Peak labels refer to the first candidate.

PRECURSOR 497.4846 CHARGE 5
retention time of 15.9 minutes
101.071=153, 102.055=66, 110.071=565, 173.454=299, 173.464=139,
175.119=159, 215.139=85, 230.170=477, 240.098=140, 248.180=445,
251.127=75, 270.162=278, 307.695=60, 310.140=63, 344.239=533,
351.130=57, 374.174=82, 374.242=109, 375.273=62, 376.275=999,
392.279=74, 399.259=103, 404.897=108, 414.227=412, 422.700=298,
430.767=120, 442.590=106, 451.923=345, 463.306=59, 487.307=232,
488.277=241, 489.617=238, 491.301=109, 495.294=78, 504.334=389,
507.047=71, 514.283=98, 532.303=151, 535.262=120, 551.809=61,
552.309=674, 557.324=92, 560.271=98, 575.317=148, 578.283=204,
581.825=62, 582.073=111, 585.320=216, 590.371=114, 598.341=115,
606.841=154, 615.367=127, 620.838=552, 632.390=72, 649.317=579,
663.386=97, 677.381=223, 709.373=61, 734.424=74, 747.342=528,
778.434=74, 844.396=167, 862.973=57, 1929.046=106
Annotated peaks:
376.28	y1
504.33	y2
632.39	y3
430.77	b4++
488.28	b5++
552.31	b6++
620.84	b7++
414.23	b7+++
677.38	b8++
451.92	b8+++
489.62	b9+++
532.30	b10+++
575.32	b11+++
487.31	y2-NH3
615.37	y3-NH3
101.07	imm. Q
102.06	imm. E
110.07	imm. H
230.17	tag ion
Assignment: [TMT6plex]-ASK[TMT6plex]DDQHLLQEQQQK[TMT6plex] (99%)
PTMs: a TMT 6/10/11-plex tag on the N-terminus, a TMT 6/10/11-plex tag on K3 and a TMT 6/10/11-plex tag on K15 | Chemical formula: C98[13C]12H182N27[15N]3O34 | Precursor error: +4.7 ppm | Backbone bonds with an ion: 11 of 14 | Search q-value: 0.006 | Protein: Outer dynein arm-docking complex subunit 1 (ODAD1, Q96M63) | Protein positions: 330-344 | Neutral mass: 2482.387 Da | Residues the ladder does not order: A1-D4

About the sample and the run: The sample material stems from Homo sapiens. The proteins had been digested by trypsin. Note that the data were acquired on Orbitrap Fusion with HCD fragmentation.